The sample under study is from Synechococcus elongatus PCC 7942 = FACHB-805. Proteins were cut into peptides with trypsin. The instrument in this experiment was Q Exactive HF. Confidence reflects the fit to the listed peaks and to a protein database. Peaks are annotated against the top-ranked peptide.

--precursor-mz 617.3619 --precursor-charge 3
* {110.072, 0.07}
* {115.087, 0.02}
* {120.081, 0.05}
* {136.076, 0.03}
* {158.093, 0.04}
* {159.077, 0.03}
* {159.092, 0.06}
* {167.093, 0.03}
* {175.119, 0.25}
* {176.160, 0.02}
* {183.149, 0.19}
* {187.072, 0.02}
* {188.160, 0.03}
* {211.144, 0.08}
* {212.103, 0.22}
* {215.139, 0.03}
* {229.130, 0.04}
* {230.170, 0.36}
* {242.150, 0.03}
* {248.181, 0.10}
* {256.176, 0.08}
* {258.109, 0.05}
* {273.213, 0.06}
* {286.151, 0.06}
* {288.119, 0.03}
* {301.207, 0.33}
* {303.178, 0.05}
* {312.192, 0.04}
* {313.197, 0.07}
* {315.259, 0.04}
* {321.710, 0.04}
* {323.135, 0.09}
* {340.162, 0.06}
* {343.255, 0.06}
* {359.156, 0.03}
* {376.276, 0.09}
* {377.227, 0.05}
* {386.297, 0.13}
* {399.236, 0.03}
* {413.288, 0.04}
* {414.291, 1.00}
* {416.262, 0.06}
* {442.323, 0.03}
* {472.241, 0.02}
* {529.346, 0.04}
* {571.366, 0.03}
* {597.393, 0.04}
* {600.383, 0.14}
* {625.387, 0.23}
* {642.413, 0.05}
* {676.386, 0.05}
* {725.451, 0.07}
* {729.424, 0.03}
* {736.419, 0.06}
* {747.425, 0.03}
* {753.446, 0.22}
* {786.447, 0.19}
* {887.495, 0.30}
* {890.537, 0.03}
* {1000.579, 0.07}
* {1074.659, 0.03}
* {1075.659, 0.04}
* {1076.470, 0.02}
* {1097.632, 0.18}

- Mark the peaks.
  y1 +R at 175.119, y2 +Q at 303.178, y3 +L at 416.262, y4 +L at 529.346, y5 +A at 600.383, y6 +E at 729.424, y7 +G at 786.447, y8 +T at 887.495, y9 +L at 1000.579, y10 +P at 1097.632, b1 +[TMT6plex]-A at 301.207, b2 +I at 414.291, b4 +PN at 625.387, b5 +Q at 753.446, y1-NH3 at 158.093, y2-NH3 at 286.151, y3-NH3 at 399.236, b5-NH3 at 736.419, a1 at 273.213, a2 at 386.297, a4 at 597.393, a5 at 725.451, internal-TG at 159.077, internal-IP-CO at 183.149, internal-GE at 187.072, internal-IP at 211.144, internal-PN at 212.103, internal-LT at 215.139, internal-LQ at 242.150, internal-GEA at 258.109, internal-TGE at 288.119, internal-PLT at 312.192, internal-PNQ at 340.162, internal-TGEA at 359.156, intact tag at 230.170

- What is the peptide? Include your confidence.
  [TMT6plex]-AIPNQPLTGEALLQR (confidence 99%)

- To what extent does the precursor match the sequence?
  The theoretical m/z is 617.3614, which gives an error of +0.8 ppm.

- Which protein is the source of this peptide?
  SpoVT-AbrB domain-containing protein (Synpcc7942_2255, Q31KY4), residues 5 to 19.

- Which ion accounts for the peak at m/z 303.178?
  mz=303.178; ion=y2; description=the last 2 residues (QR), charge 1+